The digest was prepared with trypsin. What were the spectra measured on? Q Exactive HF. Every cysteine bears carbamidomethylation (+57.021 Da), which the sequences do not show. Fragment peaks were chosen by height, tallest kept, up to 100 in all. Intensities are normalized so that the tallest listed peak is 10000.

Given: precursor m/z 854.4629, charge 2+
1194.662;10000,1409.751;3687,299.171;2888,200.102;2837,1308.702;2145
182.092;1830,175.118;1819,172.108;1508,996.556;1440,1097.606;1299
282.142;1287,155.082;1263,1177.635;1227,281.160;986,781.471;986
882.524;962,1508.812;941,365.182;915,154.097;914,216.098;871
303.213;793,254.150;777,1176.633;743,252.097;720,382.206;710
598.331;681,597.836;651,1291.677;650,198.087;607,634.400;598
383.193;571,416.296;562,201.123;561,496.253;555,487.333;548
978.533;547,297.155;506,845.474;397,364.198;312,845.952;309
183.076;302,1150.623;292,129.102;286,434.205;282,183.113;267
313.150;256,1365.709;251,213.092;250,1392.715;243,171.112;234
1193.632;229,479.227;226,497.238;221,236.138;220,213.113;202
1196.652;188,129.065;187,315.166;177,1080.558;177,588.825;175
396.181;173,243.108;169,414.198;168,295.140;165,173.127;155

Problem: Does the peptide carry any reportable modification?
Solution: No, nothing to report.

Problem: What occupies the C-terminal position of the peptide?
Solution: That is arginine (R).

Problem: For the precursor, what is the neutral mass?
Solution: 1706.911 Da. Working: subtract the proton mass 1.00728 from the m/z, then multiply by 2.

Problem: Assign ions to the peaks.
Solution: 175.12 is y1, 303.21 is y2, 416.30 is y3, 487.33 is y4, 634.40 is y5, 781.47 is y6, 882.52 is y7, 996.56 is y8, 1097.61 is y9, 1194.66 is y10, 597.84 is y10²⁺, 1308.70 is y11, 1409.75 is y12, 1508.81 is y13, 200.10 is b2, 299.17 is b3, 1177.64 is y10-NH3, 588.83 is y10-H2O²⁺, 1291.68 is y11-NH3, 1392.72 is y12-NH3, 182.09 is b2-H2O, 183.08 is b2-NH3, 281.16 is b3-H2O, 282.14 is b3-NH3, 382.21 is b4-H2O, 383.19 is b4-NH3, 496.25 is b5-H2O, 497.24 is b5-NH3, 172.11 is a2, 845.95 is prec-NH3²⁺, 171.11 is int. AV, 173.13 is int. VT-CO, 183.11 is int. VT-H2O, 198.09 is int. TN-H2O, 201.12 is int. VT, 216.10 is int. TN, 295.14 is int. TNP-H2O, 297.16 is int. VTN-H2O, 313.15 is int. TNP, 315.17 is int. VTN, 414.20 is int. TNPT

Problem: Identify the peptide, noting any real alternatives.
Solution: QAVTNPTNTFFAIKR
Conf.: almost certain

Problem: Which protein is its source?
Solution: Chaperone protein DnaK (dnaK, A0A1I7NT71, Hyphomicrobium facile), residues 57 to 71; the same sequence is also encoded elsewhere (other genes: 1).